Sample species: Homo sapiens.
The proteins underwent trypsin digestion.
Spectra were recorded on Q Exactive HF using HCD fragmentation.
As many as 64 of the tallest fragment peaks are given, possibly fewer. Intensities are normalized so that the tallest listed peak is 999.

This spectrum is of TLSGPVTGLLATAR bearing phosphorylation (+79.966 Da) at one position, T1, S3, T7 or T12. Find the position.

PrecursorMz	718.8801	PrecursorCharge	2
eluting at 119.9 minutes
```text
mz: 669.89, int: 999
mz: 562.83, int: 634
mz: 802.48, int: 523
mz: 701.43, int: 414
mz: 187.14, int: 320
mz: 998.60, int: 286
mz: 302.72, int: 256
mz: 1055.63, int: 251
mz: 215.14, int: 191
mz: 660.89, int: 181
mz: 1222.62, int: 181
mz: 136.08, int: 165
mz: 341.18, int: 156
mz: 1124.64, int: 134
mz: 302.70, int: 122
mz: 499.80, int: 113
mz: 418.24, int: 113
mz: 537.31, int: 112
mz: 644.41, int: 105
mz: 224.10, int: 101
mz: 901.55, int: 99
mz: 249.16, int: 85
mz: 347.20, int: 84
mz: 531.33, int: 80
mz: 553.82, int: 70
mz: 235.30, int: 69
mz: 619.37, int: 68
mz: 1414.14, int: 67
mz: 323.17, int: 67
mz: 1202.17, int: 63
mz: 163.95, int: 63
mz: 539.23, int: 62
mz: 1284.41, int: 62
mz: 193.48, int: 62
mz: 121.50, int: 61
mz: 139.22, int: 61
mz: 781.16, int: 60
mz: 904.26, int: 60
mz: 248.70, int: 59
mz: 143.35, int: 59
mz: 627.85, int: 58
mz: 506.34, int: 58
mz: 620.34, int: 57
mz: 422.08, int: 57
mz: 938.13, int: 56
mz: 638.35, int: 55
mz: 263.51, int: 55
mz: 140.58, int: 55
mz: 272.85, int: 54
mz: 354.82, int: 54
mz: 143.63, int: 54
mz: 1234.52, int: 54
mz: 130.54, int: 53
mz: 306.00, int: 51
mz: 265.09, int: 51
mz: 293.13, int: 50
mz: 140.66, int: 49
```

The site of modification is S3; the peptide is TLS[+79.9663]GPVTGLLATAR. The site that agrees with b2 at 215.14 and y12 at 1222.62 is S3 and not T1. Checked against y8 at 802.48, y10 at 998.60 and y11 at 1055.63: S3 fits, no fit for T7. Putting the modification on S3 matches y7 at 701.43, y8 at 802.48 and y10 at 998.60; putting it on T12 does not.

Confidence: firm
Peak assignments:
* 347.20 = y3
* 418.24 = y4
* 531.33 = y5
* 644.41 = y6
* 701.43 = y7
* 802.48 = y8
* 901.55 = y9
* 998.60 = y10
* 499.80 = y10++
* 1055.63 = y11
* 1222.62 = y12
* 215.14 = b2
* 1124.64 = y12-H3PO4
* 562.83 = y12-H3PO4++
* 619.37 = y13-H3PO4++
* 341.18 = b4-H3PO4
* 537.31 = b6-H3PO4
* 638.35 = b7-H3PO4
* 187.14 = a2
* 669.89 = prec-H3PO4++